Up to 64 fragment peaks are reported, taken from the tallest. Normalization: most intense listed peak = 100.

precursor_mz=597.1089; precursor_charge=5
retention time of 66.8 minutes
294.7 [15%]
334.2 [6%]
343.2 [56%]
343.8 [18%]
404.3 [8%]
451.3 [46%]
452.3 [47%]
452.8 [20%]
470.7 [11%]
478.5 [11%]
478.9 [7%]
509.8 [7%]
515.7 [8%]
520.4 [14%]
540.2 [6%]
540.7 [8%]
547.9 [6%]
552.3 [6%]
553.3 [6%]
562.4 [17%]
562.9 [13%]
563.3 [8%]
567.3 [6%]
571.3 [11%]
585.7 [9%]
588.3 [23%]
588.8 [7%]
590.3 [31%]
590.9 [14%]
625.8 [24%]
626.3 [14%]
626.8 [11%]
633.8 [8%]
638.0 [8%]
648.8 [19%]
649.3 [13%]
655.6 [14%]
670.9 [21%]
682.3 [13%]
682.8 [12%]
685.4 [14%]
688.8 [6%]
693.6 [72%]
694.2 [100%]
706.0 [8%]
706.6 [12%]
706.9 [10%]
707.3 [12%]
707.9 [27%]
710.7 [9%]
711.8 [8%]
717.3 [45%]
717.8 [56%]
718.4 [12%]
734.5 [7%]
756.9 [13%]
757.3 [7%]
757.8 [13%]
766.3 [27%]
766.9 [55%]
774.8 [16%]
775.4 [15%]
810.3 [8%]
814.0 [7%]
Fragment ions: 451.3 (y1) | 588.3 (y2) | 294.7 (y2 2+) | 685.4 (y3) | 343.2 (y3 2+) | 452.3 (y5 2+) | 509.8 (y6 2+) | 567.3 (y7 2+) | 648.8 (y8 2+) | 590.3 (b8 2+) | 625.8 (b9 2+) | 682.3 (b10 2+) | 710.7 (b11 2+) | 774.8 (b12 2+) | 693.6 (b16 3+) | 571.3 (y2-NH3) | 717.8 (y9 2+ or b17 3+)
Best candidate: [TMTpro]-RGQAEAFDAIGQHYDDAFPHK[TMTpro] - 0.99
PTMs: a TMTpro tag on the N-terminus and a TMTpro tag on K21
Molecular formula: C121[13C]14H199N33[15N]4O39
Theoretical neutral mass: 2980.5077 Da
Precursor error: +0.1 ppm
From protein: Putative methyltransferase (KY5_5166c, A0A291QFD0)
Neutral mass: 2980.508 Da

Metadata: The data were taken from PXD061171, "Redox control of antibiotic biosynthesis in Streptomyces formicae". This sample is of Streptomyces formicae origin. Experimental condition: material: whole-cell biomass; medium: SFM agar; time: 5 days growth. Protein cleavage by trypsin. The instrument was Orbitrap Eclipse, and the fragmentation method was CID. Fragments were measured at unit resolution, so match them within 0.5 m/z.